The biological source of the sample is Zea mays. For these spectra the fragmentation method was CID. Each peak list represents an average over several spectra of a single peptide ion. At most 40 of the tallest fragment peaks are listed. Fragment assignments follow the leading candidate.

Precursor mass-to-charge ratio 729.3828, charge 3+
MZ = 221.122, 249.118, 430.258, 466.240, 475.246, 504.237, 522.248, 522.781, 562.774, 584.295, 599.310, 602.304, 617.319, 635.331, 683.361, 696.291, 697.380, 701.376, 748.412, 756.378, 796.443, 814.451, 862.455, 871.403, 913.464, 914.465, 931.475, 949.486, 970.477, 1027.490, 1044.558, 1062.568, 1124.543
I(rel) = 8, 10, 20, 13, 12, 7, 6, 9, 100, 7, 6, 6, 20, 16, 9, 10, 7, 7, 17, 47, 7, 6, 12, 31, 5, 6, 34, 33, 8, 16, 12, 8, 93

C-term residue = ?
Lysine (K)

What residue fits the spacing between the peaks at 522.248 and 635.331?
The interval measures 113.083 and matches leucine or isoleucine (L/I), residue mass 113.084.

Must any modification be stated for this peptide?
Nope.

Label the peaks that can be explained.
y4 430.258; y7 +PND 756.378; y8 +D 871.403; y9 +V 970.477; y10 +G 1027.490; y11 +P 1124.543; y11^2+ 562.774; b2 +TF 249.118; b5 +VSS 522.248; b6 +I 635.331; b7 +L 748.412; b8 +N 862.455; b9 +S 949.486; b10 +L 1062.568; b5-H2O 504.237; b6-H2O 617.319; b9-H2O 931.475; b10-H2O 1044.558; a2 221.122

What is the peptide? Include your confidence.
TFVSSILNSLPGVDPNDPSVK
ID confidence: high, 99%

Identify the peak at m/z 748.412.
Peak m/z 748.412 -> b7: the first 7 residues (TFVSSIL), charge 1+.

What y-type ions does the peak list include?
y4, y7, y8, y9, y10 and y11.